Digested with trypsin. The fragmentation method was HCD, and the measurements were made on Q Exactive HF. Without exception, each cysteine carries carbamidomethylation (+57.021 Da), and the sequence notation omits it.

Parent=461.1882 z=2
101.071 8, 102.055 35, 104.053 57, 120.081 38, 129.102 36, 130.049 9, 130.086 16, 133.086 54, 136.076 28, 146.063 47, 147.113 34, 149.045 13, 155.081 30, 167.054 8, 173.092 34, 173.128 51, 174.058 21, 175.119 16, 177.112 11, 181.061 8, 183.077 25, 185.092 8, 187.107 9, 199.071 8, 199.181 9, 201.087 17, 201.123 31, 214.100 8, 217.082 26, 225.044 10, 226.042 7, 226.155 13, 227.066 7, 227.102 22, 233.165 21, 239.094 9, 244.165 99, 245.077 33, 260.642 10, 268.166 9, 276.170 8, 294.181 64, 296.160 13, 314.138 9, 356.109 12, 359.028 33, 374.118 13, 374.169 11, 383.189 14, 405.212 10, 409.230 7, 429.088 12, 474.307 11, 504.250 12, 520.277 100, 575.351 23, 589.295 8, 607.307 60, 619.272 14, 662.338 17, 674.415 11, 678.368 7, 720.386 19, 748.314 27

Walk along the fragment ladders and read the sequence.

A precursor at m/z 461.1882 with charge 2+ means a neutral mass of 920.362 Da.

Start at 19.018 (water plus a proton) and follow the y series from the C-terminus:
y1 147.113: +128.095 = K
y2 244.165: +97.052 = P
y4 504.250: +260.085 = a gap that fits E + M (order open)
y5 619.272: +115.022 = D
y6 748.314: +129.042 = E
Spacing between the final y ion and MH+: 173.06 = M with the terminal +42.01

The steps fix [+42.0106]-MED<260.085>PK, where a mass stands for residues that they leave open.

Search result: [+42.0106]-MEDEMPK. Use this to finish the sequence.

- EM: calculated 260.083, observed 260.085
Peptide mass: 920.362 Da (calculated).

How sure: 0.99
Peak identities: 147.113 y1, 244.165 y2, 504.250 y4, 619.272 y5, 748.314 y6, 174.058 b1, 129.102 y1-H2O, 130.086 y1-NH3, 226.155 y2-H2O, 146.063 a1, 356.109 internal-EDE-H2O, 374.118 internal-EDE, 102.055 immonium E, 104.053 immonium M